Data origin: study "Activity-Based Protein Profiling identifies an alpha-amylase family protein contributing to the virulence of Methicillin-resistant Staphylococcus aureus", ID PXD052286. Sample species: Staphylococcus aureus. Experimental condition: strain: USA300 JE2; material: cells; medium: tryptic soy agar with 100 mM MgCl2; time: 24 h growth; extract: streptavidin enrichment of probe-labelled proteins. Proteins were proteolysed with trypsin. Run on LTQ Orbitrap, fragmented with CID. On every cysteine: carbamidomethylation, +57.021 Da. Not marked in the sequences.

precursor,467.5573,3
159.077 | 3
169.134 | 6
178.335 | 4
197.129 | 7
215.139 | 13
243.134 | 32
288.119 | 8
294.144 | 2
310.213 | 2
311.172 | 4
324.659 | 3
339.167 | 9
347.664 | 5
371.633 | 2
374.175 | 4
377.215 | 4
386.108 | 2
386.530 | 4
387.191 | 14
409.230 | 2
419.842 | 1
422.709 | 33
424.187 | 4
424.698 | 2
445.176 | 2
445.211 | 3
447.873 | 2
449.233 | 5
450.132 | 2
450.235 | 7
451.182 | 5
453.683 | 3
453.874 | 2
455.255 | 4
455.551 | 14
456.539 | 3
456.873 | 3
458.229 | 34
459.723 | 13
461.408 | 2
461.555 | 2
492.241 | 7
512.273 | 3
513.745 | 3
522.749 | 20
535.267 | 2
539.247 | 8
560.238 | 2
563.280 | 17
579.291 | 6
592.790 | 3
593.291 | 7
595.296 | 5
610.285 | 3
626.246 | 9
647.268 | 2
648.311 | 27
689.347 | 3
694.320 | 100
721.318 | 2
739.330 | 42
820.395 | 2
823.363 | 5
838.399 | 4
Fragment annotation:
- b3-H2O, 339.167
- y10^3+, 386.530
- y6^2+, 387.191
- y7^2+, 422.709
- b8-H2O^2+, 424.698
- y8^2+, 458.229
- p-H2O^3+, 461.555
- y9-H2O^2+, 513.745
- y9^2+, 522.749
- y4, 535.267
- b5-H2O, 539.247
- y10^2+, 579.291
- b6-H2O, 610.285
Matches:
1. ENLEAATHCVTR	almost certain
Formula: C56H93N19O21S
Monoisotopic mass: 1399.6514 Da
Backbone bonds with an ion: 6 of 11
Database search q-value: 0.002